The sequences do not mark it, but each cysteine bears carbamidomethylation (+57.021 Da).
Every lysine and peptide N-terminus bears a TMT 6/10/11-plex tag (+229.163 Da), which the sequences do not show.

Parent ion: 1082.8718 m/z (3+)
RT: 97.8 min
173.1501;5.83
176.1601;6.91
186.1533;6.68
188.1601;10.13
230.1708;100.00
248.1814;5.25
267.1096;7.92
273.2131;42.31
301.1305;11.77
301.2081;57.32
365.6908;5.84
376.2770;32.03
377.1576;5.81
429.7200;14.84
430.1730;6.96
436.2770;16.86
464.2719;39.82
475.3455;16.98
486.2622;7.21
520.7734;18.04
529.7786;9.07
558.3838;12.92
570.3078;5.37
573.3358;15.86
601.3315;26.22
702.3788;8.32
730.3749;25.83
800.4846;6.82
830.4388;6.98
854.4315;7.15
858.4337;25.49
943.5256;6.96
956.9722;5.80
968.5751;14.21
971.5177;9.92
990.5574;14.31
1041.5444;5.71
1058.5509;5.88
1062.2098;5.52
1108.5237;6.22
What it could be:
#1 AYHEQLSVAEITNACFEPANQM[+15.9949]VK and a sodium ion in place of a proton (+21.982 Da), position not fixed by the fragments (prob. 35%)
Marked peaks: y1 = 376.2770 | y2 = 475.3455 | b1 = 301.2081 | b2 = 464.2719 | b3 = 601.3315 | b4 = 730.3749 | b4++ = 365.6908 | b5 = 858.4337 | b5++ = 429.7200 | b6 = 971.5177 | b6++ = 486.2622 | b7 = 1058.5509 | b7++ = 529.7786 | b13++ = 854.4315 | y3-CH4SO = 558.3838 | y5-CH4SO = 800.4846 | y7-CH4SO = 968.5751 | b7-H2O++ = 520.7734 | b8-H2O++ = 570.3078 | a1 = 273.2131 | a2 = 436.2770 | a3 = 573.3358 | a4 = 702.3788 | a5 = 830.4388 | a6 = 943.5256 | int(HE) = 267.1096 | int(YH) = 301.1305 | int(YHE) = 430.1730 | cleaved tag = 230.1708

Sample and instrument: Sample source (organism): Mus musculus. Recorded for this sample: material: spinal cord, Triton X-100 insoluble fraction; extract: 0.5% Triton X-100 insoluble fraction. The enzyme used for digestion was trypsin. The measurements were made on Orbitrap Fusion Lumos.